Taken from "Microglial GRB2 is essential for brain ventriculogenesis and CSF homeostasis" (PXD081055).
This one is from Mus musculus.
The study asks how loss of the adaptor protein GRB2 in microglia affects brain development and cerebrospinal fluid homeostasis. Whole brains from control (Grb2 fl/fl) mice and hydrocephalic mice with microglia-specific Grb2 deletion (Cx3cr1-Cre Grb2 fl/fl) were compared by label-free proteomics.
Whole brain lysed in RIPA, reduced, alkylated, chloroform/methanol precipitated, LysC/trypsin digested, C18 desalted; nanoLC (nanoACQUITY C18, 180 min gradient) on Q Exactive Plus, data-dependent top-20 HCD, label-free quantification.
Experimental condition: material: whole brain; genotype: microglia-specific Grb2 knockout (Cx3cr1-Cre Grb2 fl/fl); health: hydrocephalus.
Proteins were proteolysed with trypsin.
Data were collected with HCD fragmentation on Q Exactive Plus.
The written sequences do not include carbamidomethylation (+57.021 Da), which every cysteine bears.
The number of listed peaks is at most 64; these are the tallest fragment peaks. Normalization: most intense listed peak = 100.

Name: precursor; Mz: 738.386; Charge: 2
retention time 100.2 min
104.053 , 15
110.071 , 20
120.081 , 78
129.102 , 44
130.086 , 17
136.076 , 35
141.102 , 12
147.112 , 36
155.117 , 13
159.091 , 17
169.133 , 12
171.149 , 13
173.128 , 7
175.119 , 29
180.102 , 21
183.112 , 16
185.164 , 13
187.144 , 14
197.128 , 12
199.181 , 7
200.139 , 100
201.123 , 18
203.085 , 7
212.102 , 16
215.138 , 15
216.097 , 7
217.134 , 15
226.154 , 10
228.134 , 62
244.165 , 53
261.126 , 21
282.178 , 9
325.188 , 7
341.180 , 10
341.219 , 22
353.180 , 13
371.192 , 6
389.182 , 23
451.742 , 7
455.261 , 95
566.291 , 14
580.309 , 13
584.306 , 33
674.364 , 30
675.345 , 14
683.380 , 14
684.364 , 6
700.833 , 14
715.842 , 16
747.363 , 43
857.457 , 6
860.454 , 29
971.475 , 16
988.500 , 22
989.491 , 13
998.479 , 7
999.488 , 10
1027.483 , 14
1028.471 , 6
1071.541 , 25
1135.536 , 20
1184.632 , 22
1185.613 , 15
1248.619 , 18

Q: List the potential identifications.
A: NILM[Oxidation]QLYEPNPK (fairly high)

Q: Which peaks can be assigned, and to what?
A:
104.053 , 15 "immonium M"
110.071 , 20 "none"
120.081 , 78 "none"
129.102 , 44 "y(1)-H2O"
130.086 , 17 "y(1)-NH3"
136.076 , 35 "immonium Y"
141.102 , 12 "none"
147.112 , 36 "y(1)"
155.117 , 13 "none"
159.091 , 17 "none"
169.133 , 12 "none"
171.149 , 13 "none"
173.128 , 7 "none"
175.119 , 29 "none"
180.102 , 21 "none"
183.112 , 16 "none"
185.164 , 13 "none"
187.144 , 14 "none"
197.128 , 12 "none"
199.181 , 7 "none"
200.139 , 100 "a(2)"
201.123 , 18 "none"
203.085 , 7 "none"
212.102 , 16 "int. PN"
215.138 , 15 "none"
216.097 , 7 "none"
217.134 , 15 "none"
226.154 , 10 "y(2)-H2O"
228.134 , 62 "b(2)"
244.165 , 53 "y(2)"
261.126 , 21 "int. LM[Oxidation]"
282.178 , 9 "none"
325.188 , 7 "none"
341.180 , 10 "y(3)-NH3"
341.219 , 22 "b(3)"
353.180 , 13 "none"
371.192 , 6 "none"
389.182 , 23 "int. LM[Oxidation]Q"
451.742 , 7 "none"
455.261 , 95 "y(4)"
566.291 , 14 "y(5)-H2O"
580.309 , 13 "none"
584.306 , 33 "y(5)"
674.364 , 30 "none"
675.345 , 14 "none"
683.380 , 14 "none"
684.364 , 6 "none"
700.833 , 14 "none"
715.842 , 16 "none"
747.363 , 43 "y(6)"
857.457 , 6 "none"
860.454 , 29 "y(7)"
971.475 , 16 "y(8)-NH3"
988.500 , 22 "y(8)"
989.491 , 13 "none"
998.479 , 7 "none"
999.488 , 10 "none"
1027.483 , 14 "none"
1028.471 , 6 "none"
1071.541 , 25 "y(9)-CH4SO"
1135.536 , 20 "y(9)"
1184.632 , 22 "y(10)-CH4SO"
1185.613 , 15 "none"
1248.619 , 18 "y(10)"